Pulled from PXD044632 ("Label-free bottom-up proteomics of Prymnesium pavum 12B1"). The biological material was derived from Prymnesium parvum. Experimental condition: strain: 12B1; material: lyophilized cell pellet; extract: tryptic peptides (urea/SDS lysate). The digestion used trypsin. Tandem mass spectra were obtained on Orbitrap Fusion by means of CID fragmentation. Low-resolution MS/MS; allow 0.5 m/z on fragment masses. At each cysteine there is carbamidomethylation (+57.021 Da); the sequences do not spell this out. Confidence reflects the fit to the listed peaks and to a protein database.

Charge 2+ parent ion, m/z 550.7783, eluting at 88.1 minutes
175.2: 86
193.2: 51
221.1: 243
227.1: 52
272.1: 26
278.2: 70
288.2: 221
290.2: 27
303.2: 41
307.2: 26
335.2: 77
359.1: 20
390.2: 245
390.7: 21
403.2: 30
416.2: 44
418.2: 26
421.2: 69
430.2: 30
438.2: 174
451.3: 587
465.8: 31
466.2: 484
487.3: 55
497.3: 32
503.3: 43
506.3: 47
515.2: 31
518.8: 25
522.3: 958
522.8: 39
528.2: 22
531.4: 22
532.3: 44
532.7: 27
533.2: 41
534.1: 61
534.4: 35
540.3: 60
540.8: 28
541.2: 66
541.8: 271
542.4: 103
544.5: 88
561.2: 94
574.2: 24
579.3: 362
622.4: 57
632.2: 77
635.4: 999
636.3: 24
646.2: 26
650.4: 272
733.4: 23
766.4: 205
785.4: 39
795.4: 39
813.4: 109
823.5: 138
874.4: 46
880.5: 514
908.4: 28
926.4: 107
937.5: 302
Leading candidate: YGGGMLAYLR (prob. 99%)
Mods: none
Molecular formula: C50H77N13O13S
Error: -5.8 ppm
Cleavages seen: 9 of 9
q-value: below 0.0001
Protein: Heme oxygenase (AB1Y20_020810, A0AB34JZ87)
Position in protein: 249-258
Taxon: Prymnesium parvum
Peaks accounted for:
175.2  y1
193.2  a2
221.1  b2
278.2  b3
288.2  y2
307.2  a4
335.2  b4
438.2  a5
451.3  y3
466.2  b5
522.3  y4
541.8  precursor-18^2
561.2  b6-18
579.3  b6
622.4  a7
632.2  b7-18
635.4  y5
636.3  y5+i
650.4  b7
766.4  y6
785.4  a8
795.4  b8-18
813.4  b8
823.5  y7
880.5  y8
908.4  b9-18
926.4  b9
937.5  y9